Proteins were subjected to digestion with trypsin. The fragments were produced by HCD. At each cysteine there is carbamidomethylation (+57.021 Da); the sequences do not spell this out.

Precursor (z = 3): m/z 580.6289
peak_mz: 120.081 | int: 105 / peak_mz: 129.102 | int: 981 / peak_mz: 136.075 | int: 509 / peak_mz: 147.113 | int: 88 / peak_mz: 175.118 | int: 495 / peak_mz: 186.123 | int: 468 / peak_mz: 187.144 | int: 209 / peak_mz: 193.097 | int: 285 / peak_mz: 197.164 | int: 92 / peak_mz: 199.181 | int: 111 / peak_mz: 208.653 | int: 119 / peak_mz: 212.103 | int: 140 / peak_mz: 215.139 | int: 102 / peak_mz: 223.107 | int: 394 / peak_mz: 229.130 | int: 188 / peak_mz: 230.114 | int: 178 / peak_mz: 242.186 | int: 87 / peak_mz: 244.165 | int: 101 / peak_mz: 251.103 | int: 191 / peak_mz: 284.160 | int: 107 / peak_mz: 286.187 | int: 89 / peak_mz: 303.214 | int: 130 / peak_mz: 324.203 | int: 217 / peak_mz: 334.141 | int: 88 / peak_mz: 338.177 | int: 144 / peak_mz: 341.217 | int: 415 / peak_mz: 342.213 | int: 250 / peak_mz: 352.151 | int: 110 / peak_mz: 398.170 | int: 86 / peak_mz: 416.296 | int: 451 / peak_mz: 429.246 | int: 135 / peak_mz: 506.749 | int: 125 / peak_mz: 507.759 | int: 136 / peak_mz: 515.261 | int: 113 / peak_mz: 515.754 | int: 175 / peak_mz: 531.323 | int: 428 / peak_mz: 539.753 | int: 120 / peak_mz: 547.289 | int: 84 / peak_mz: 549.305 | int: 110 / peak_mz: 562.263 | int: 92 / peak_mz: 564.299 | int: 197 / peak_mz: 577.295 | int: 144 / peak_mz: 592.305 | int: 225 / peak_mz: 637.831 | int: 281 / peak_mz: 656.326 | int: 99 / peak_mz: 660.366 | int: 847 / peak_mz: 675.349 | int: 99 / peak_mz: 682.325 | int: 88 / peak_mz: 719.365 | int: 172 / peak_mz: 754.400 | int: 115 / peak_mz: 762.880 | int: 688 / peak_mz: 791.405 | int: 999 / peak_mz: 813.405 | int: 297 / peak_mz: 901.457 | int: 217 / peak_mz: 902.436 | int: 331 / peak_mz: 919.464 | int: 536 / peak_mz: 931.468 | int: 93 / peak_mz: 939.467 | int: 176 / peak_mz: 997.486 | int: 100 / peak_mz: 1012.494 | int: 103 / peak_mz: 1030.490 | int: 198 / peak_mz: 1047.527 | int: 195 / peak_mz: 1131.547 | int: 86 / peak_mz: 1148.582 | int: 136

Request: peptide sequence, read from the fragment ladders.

Converting the precursor at m/z 580.6289 (3+) to neutral mass gives 1738.865 Da.

y series read C-terminus first; origin at water plus a proton (19.018):
y1 175.118: +156.100 = R
y2 303.214: +128.096 = K
y3 416.296: +113.082 = L/I
y4 531.323: +115.027 = D
y5 660.366: +129.043 = E
y6 791.405: +131.039 = M
y7 919.464: +128.059 = Q
y8 1047.527: +128.063 = Q
y9 1148.582: +101.055 = T
Going from the last y ion to the whole peptide (MH+): 591.29 = a gap (residues unknown)

b ions in order from the N-terminus, measured from a proton (1.007):
b2 229.130: +228.123 = perhaps D + L/I, or E + V (order unknown)
b3 342.213: +113.083 = L/I
b4 429.246: +87.033 = S
b5 592.305: +163.059 = Y

So far the sequence reads <gap 228.123>LSYTQQMEDLKR, with masses in place of the unread parts. Each L may be isoleucine.

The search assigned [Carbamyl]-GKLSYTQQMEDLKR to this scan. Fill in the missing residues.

[Carbamyl]-GK weighs 228.122, for the gap of 228.123.
Calculated mass 1738.867 Da; observed 1738.865 Da.

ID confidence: 99%
Fragment ions:
mz,ion
136.075,immonium Y
175.118,y1
208.653,y3^2
212.103,b2-17
223.107,int(SY-28)
229.130,b2
230.114,int(TQ)
242.186,int(KL)
251.103,int(SY)
286.187,y2-17
303.214,y2
324.203,b3-18
334.141,int(SYT-18)
338.177,b6-18^2
342.213,b3
352.151,int(SYT)
416.296,y3
429.246,b4
515.261,y8-18^2
515.754,y8-17^2
531.323,y4
547.289,y13^3
592.305,b5
656.326,y10^2
660.366,y5
675.349,b6-18
791.405,y6
901.457,y7-18
902.436,y7-17
919.464,y7
931.468,b8-18
1030.490,y8-17
1047.527,y8
1131.547,y9-17
1148.582,y9